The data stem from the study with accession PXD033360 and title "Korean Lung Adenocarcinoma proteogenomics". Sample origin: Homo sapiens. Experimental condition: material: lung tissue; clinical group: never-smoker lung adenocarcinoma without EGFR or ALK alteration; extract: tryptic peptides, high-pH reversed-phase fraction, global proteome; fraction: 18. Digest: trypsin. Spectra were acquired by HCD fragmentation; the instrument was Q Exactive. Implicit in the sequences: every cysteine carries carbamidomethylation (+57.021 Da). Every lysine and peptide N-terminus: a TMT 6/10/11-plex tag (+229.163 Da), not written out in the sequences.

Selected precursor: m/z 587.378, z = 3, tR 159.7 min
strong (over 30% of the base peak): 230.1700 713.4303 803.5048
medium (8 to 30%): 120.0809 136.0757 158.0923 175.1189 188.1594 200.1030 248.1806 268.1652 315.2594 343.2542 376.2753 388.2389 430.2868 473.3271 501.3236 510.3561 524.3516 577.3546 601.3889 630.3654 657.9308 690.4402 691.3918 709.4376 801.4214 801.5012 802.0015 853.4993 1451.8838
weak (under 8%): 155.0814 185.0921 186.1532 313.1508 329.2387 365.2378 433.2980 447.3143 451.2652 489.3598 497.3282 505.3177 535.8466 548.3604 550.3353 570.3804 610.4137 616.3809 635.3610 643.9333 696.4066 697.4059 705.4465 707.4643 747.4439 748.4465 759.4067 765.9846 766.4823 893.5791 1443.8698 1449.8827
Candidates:
* LSFLKPGILTGR [0.99]
Formula: C77[13C]8H144N18[15N]2O19
Theoretical neutral mass: 1759.1126 Da
Intensity explained: 46%
Bond coverage: 9 of 11
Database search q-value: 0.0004
Annotation: [(230.1700, "intact tag"), (713.4303, "y7"), (524.3516, "b5^2"), (343.2542, "b1"), (175.1189, "y1"), (315.2594, "a1"), (120.0809, "imm(F)"), (601.3889, "b7^2"), (657.9308, "b8^2"), (577.3546, "b3"), (709.4376, "y11^2"), (430.2868, "b2"), (268.1652, "int PGI"), (690.4402, "b4"), (158.0923, "y1-NH3"), (616.3809, "y6"), (696.4066, "y7-NH3"), (705.4465, "int SFLK"), (535.8466, "y8^2")]